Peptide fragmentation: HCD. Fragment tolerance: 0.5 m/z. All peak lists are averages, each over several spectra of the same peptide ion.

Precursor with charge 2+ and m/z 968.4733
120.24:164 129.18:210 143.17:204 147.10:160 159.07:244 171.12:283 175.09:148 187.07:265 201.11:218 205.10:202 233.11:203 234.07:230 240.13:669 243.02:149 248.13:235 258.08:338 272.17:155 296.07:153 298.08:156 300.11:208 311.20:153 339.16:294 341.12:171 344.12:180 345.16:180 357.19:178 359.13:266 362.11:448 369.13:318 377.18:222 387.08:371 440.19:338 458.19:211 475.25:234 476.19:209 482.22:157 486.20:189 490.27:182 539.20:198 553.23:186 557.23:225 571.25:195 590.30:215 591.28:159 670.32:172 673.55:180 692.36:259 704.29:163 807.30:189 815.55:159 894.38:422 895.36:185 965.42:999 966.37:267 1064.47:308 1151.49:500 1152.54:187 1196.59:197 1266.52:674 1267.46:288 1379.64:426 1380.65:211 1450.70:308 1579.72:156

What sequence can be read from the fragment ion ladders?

The precursor ion (m/z 968.4733, charge 2+) has a neutral mass of 1934.932 Da.

y series (read from the C-terminus; start 19.018, water plus a proton):
y1 147.10: +128.08 = K/Q
y2 248.13: +101.03 = T
y3 377.18: +129.05 = E
y4 490.27: +113.09 = L/I
y6 692.36: +202.09 = a gap that could be A + M, or C + V, or D + S, or T + T
y7 807.30: +114.94 = D
y8 894.38: +87.08 = S
y9 965.42: +71.04 = A
y10 1064.47: +99.05 = V
y11 1151.49: +87.02 = S
y12 1266.52: +115.03 = D
y13 1379.64: +113.12 = L/I
y14 1450.70: +71.06 = A
y15 1579.72: +129.02 = E
Between the last y ion and the whole peptide (MH+): 356.22 = a gap, left open

Beginning at a proton (1.007), read the b ions from the N-terminus:
b2 171.12: +170.11 = a gap that could be A + V, or G + L/I
b3 258.08: +86.96 = S
b4 357.19: +99.11 = V
b5 486.20: +129.01 = E
b6 557.23: +71.03 = A
b7 670.32: +113.09 = L/I

The steps fix [170.11 Da]SVEALDSVASD[202.09 Da]LET(K/Q), where a mass stands for residues that they leave open. L = Leu or Ile.

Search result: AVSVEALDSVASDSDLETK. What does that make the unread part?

AV accounts for the 170.11 gap (calc. 170.106).
SD accounts for the 202.09 gap (calc. 202.059).
The peptide's calculated mass is 1934.932 Da.

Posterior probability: 99%
Explained peaks: 147.10 y1, 248.13 y2, 377.18 y3, 490.27 y4, 692.36 y6, 807.30 y7, 894.38 y8, 965.42 y9, 1064.47 y10, 1151.49 y11, 1266.52 y12, 1379.64 y13, 1450.70 y14, 1579.72 y15, 171.12 b2, 258.08 b3, 357.19 b4, 486.20 b5, 557.23 b6, 670.32 b7, 359.13 y3-H2O, 240.13 b3-H2O, 339.16 b4-H2O, 539.20 b6-H2O, 143.17 a2, 458.19 a5, 895.36 y8 13C, 966.37 y9 13C, 1152.54 y11 13C, 1267.46 y12 13C, 1380.65 y13 13C